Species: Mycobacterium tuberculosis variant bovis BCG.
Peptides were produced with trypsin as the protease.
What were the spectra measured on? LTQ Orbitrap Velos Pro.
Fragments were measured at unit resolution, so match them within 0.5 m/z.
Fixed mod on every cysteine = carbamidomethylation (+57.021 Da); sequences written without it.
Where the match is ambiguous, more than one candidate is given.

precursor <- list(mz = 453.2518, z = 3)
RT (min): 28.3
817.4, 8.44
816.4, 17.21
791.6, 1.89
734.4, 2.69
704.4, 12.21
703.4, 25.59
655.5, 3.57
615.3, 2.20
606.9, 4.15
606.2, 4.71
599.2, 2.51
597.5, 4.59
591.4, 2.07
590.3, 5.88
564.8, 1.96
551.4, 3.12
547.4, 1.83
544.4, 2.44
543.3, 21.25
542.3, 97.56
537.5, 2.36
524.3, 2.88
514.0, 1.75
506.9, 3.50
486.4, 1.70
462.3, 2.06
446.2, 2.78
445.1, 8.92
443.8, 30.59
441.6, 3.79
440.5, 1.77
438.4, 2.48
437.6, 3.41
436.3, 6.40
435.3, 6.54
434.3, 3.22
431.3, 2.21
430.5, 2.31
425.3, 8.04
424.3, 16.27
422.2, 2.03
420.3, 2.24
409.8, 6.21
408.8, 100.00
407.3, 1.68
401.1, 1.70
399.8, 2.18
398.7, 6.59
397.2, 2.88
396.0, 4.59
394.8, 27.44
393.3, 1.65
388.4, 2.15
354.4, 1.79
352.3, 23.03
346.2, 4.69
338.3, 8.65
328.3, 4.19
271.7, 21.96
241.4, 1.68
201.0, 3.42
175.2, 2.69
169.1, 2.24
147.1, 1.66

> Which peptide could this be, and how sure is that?
HRDFFLPVAQK (confidence 99%)

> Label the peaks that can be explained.
147.1	y1
271.7	y5^2+
338.3	b8^3+
346.2	y3
352.3	b5^2+
408.8	b6^2+
445.1	y4
446.2	y4 isotope
506.9	b8^2+
542.3	y5 or b9^2+
606.2	b10^2+
655.5	y6
703.4	b5
704.4	b5 isotope
816.4	b6
817.4	b6 isotope